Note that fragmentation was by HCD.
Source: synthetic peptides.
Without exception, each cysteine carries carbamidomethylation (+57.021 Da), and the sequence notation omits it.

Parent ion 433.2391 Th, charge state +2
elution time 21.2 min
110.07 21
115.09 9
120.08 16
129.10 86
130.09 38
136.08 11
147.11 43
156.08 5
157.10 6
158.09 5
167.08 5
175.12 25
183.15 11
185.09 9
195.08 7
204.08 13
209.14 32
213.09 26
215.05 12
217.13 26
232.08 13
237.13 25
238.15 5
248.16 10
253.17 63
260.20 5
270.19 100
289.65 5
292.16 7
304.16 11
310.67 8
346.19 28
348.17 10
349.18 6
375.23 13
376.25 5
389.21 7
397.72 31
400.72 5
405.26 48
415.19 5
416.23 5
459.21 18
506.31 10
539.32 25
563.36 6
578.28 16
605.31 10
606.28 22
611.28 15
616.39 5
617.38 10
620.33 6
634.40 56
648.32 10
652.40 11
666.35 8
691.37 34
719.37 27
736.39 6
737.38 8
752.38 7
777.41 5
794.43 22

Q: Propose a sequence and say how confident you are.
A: {"ACARFLK": "99%"}

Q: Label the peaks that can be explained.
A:
F immonium 120.08
y(1)-H2O 129.10
y(1)-NH3 130.09
y(1) 147.11
a(2) 204.08
b(2) 232.08
y(2) 260.20
y(6)-NH3++ 389.21
y(6)++ 397.72
b(4) 459.21
y(4) 563.36
a(5) 578.28
b(5) 606.28
y(5)-NH3 617.38
y(5) 634.40
a(6) 691.37
b(6) 719.37
y(6)-NH3 777.41
y(6) 794.43

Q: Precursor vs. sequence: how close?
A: The expected m/z is 433.2393, making the error -0.4 ppm.

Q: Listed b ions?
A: b2, b4, b5 and b6.

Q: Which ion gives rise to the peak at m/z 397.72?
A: Peak at m/z 397.72, assigned y(6)++: the last 6 residues (CARFLK), charge 2+.

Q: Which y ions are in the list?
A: y1, y2, y4, y5 and y6.